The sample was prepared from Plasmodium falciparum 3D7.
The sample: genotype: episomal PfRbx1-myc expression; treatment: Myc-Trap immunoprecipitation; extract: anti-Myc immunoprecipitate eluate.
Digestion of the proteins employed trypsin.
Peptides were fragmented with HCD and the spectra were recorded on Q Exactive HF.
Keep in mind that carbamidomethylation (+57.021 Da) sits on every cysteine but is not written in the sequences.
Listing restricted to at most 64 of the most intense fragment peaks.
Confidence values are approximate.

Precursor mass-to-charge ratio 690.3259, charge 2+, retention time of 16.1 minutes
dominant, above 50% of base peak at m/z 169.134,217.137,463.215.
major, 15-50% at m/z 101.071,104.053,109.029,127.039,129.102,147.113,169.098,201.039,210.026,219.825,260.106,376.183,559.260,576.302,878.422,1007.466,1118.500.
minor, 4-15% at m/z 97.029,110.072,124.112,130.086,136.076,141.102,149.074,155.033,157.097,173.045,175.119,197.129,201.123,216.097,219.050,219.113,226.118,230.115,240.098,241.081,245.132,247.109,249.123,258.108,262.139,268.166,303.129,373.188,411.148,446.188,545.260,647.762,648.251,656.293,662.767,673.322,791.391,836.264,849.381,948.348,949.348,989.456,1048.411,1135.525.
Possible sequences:
1) LMQESTNISNDK - 99%
Modifications: none
Elemental formula: C55H94N16O23S
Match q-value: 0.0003
From protein: 60 kDa chaperonin (PF3D7_1232100, Q8I0V3)
Residues: 139-150
Neutral mass: 1378.637 Da
Stretches of unproven order: L1-M2, T6-N7
Fragment annotation: 101.071 -> imm Q; 104.053 -> imm M; 129.102 -> y(1)-18; 130.086 -> y(1)-17; 147.113 -> y(1); 201.123 -> int(IS); 216.097 -> int(TN); 217.137 -> a(2); 230.115 -> int(QE-28); 240.098 -> int(QE-18); 245.132 -> b(2); 258.108 -> int(QE); 260.106 -> int(MQ); 262.139 -> y(2); 303.129 -> int(STN); 373.188 -> b(3); 376.183 -> y(3); 446.188 -> y(4)-17; 463.215 -> y(4); 559.260 -> y(10)-18(2+); 576.302 -> y(5); 673.322 -> y(6)-17; 791.391 -> y(7); 878.422 -> y(8); 989.456 -> y(9)-18; 1007.466 -> y(9); 1135.525 -> y(10)